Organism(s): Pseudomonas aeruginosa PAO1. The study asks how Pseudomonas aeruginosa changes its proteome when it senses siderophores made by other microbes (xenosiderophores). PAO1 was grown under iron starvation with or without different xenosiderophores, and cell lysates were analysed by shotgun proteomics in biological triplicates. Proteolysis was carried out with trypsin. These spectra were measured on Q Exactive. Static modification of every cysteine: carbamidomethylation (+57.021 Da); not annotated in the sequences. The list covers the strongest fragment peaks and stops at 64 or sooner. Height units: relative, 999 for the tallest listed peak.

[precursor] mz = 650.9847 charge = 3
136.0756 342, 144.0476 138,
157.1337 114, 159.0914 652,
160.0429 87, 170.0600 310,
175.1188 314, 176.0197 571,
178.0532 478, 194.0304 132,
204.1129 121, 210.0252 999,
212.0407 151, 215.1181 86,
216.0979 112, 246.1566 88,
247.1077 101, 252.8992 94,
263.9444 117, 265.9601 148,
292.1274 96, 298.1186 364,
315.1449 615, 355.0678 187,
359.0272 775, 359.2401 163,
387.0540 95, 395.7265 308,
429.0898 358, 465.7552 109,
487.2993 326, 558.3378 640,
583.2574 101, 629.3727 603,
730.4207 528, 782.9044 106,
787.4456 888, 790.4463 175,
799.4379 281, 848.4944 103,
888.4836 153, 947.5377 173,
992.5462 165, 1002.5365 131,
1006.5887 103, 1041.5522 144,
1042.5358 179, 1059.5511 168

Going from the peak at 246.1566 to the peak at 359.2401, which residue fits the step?
Measured gap 113.0835 versus residue mass 113.0841: a match to leucine or isoleucine (L/I).

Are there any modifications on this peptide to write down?
Negative.

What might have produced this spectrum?
  WQYQSAQGNTGTAAQIAR: near certain

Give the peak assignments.
imm Y = 136.0756, imm W = 159.0914, y1 = 175.1188, int. QS = 216.0979, y2 = 246.1566, int. QY = 292.1274, b2-NH3 = 298.1186, b2 = 315.1449, y3 = 359.2401, y4 = 487.2993, y5 = 558.3378, y6 = 629.3727, y7 = 730.4207, y8 = 787.4456, y9 = 888.4836, y10 = 1002.5365, y11-H2O = 1041.5522, y11-NH3 = 1042.5358, y11 = 1059.5511

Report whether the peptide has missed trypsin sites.
Zero.

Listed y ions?
y1, y2, y3, y4, y5, y6, y7, y8, y9, y10 and y11.

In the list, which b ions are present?
b2.